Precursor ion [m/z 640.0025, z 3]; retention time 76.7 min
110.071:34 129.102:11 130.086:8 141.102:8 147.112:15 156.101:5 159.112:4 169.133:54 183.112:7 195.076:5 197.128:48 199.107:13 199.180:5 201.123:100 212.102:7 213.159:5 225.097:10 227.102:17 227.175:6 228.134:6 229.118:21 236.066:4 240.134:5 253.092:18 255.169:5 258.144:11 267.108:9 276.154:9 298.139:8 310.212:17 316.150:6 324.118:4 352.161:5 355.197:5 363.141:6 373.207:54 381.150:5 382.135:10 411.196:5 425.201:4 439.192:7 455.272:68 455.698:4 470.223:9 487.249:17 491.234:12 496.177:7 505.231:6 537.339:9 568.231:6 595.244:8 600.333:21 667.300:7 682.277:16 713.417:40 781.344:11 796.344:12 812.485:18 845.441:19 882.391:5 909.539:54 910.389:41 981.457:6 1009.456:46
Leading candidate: DLSVDHENVPVILNPEK, 99%
Mods: none
Molecular formula: C84H136N22O29
Precursor error: +0.7 ppm
Protein's organism: Brugia malayi
Observed mass: 1916.986 Da
Order not fixed by the main ion series: D1-L2, V4-H6
Peak labels:
201.123  a2
455.272  y8^2+
909.539  y8
169.133  internal VP-CO
373.207  y3
197.128  internal VP
1009.456  b9
910.389  b8
713.417  y6
110.071  H immonium
600.333  y5
229.118  b2
845.441  y15^2+
812.485  y7
253.092  internal DH
487.249  y4
310.212  internal PVI
227.102  internal PE
147.112  y1
199.107  internal PE-CO
796.344  b7
129.102  y1-H2O
258.144  y2-H2O
382.135  internal DHE
225.097  internal DH-CO
276.154  y2
537.339  internal PVILN
470.223  y4-NH3
267.108  internal HE
130.086  y1-NH3
298.139  b3-H2O
439.192  internal SVDH
496.177  internal DHEN
667.300  b6
212.102  internal NP
228.134  internal LN
363.141  internal HEN-H2O
505.231  b9^2+
981.457  a9
227.175  internal IL
316.150  b3
199.180  internal IL-CO
381.150  internal HEN
882.391  a8
355.197  y3-H2O
213.159  internal VI
352.161  internal VDH
455.698  b8^2+

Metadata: The sample derives from Brugia malayi. Conditions of this sample: material: whole worms; time: adult female; treatment: PNGase F deglycosylation in 18O water; extract: total tryptic peptides (no enrichment). Proteolytic enzyme: trypsin. MS/MS on Q Exactive, fragmentation by HCD.